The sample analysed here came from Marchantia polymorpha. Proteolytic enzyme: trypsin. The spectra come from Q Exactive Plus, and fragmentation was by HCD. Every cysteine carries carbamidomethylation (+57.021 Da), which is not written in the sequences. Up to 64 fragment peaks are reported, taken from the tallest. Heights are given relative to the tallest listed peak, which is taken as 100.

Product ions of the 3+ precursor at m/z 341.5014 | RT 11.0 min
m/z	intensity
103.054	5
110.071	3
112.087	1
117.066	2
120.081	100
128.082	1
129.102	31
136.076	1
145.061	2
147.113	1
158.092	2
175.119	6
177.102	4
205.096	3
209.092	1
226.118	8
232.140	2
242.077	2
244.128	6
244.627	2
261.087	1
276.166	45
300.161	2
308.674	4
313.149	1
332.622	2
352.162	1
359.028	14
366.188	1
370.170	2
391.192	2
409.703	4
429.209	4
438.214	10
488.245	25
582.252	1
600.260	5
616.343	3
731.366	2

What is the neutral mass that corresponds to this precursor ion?
It is 1021.482 Da, since (m/z − 1.00728) × 3 gives that value.

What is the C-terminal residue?
Arginine (R).

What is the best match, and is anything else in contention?
FGSDKPDTR
Probability correct: 99%

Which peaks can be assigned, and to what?
112.087 is Imm-R-NH3 | 117.066 is internal GS-CO | 120.081 is Imm-F | 145.061 is internal GS | 158.092 is y1-NH3+ | 175.119 is y1+ | 177.102 is a2+ | 205.096 is b2+ | 244.128 is internal DK | 244.627 is y4++ | 276.166 is y2+ | 300.161 is y5-NH3++ | 308.674 is y5++ | 366.188 is y6++ | 391.192 is y3+ | 409.703 is y7++ | 429.209 is y8-H2O++ | 438.214 is y8++ | 488.245 is y4+ | 616.343 is y5+ | 731.366 is y6+

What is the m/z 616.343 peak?
At m/z 616.343 the ion is y5+, which denotes the last 5 residues (KPDTR), charge 1+.